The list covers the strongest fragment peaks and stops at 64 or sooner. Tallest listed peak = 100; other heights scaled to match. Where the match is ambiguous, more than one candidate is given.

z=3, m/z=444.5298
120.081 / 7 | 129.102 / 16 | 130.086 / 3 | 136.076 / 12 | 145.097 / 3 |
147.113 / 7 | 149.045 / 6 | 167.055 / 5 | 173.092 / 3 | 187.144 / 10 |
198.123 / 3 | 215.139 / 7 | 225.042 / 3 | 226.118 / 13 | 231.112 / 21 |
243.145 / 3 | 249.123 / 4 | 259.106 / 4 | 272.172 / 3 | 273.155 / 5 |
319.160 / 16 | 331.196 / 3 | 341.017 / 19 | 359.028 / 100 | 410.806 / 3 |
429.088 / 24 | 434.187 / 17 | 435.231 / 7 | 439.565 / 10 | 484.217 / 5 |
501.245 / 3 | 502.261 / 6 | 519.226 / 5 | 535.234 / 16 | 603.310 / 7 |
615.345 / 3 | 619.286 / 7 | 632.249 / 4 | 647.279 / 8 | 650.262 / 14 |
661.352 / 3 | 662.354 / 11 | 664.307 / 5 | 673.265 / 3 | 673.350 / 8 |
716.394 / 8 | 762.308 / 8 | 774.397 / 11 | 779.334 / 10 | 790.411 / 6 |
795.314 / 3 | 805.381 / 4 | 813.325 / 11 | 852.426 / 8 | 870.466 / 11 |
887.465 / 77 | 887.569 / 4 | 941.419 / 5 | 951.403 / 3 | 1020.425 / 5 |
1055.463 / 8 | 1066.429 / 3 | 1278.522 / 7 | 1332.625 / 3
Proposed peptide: EFNKYDTDGS[Formyl]K
Probability correct: 85%
Modifications: formylation on S10
Chemical formula: C57H82N14O23
Calculated monoisotopic mass: 1330.5677 Da
Precursor mass error: -0.1 ppm
Bond coverage: 8 of 10
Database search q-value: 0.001
Organism: Mus musculus
Marked peaks: 120.081 = immonium F, 129.102 = y1-H2O, 130.086 = y1-NH3, 136.076 = immonium Y, 147.113 = y1, 249.123 = a2, 259.106 = b2-H2O, 319.160 = y3, 434.187 = y4, 501.245 = b4-H2O, 519.226 = y9-H2O^2+, 535.234 = y5, 632.249 = y6-H2O, 650.262 = y6, 664.307 = b5-H2O, 779.334 = b6-H2O, 795.314 = y7-H2O, 813.325 = y7, 941.419 = y8, 1055.463 = y9

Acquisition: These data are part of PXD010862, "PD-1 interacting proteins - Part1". The biological material was derived from Mus musculus. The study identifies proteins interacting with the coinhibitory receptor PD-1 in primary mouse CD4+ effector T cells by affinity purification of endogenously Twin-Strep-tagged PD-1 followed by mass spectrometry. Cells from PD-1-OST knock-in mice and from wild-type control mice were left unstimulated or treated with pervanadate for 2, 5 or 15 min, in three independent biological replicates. Sample conditions: material: CD4+ effector T cells; extract: Strep-Tactin affinity purification of PD-1 complexes. Digest: trypsin. MS used: Orbitrap Fusion Lumos. These are deconvoluted peaks, so an ion of higher charge, the precursor included, can appear at its 1+ m/z.